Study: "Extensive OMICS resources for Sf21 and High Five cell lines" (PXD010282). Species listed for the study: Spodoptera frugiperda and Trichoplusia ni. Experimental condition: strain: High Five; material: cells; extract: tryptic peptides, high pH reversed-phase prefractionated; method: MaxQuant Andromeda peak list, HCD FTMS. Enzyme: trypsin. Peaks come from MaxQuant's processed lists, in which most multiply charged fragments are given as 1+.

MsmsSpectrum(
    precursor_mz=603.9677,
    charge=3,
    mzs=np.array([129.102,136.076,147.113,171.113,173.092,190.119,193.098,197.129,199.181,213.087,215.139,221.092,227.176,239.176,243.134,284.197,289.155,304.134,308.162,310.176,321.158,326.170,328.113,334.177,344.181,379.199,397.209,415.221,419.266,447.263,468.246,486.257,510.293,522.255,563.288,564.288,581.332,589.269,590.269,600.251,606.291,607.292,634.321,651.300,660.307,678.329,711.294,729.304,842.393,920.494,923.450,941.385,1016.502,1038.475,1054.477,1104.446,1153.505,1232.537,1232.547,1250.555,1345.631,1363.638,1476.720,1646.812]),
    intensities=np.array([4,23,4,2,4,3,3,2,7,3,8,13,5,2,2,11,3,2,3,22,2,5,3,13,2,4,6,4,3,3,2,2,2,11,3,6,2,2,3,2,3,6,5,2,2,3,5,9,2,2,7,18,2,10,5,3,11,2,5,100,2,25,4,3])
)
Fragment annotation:
mz,ion
147.113,y1
310.176,y2
522.255,y4
651.300,y5
923.450,y8
1038.475,y9
1153.505,y10
1250.555,y11
1363.638,y12
1476.720,y13
1646.812,y15
221.092,b2
334.177,b3
447.263,b4
129.102,y1-18
1232.547,y11-18
1345.631,y12-18
193.098,a2
419.266,a4
171.113,int GL
199.181,int LL-28
213.087,int PD
227.176,int LL
284.197,int GLL
326.170,int LPD
328.113,int PDD
136.076,Imm-Y
Likeliest peptide: YGLLLPDDGSKEPDYK [near certain, 99%]
Modifications: none
Calculated mass: 1808.8832 Da
Intensity explained: 70%
Bond coverage: 12 of 15
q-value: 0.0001
Measured neutral mass: 1808.881 Da
Residues the ladder does not order: G9-K11, P13-D14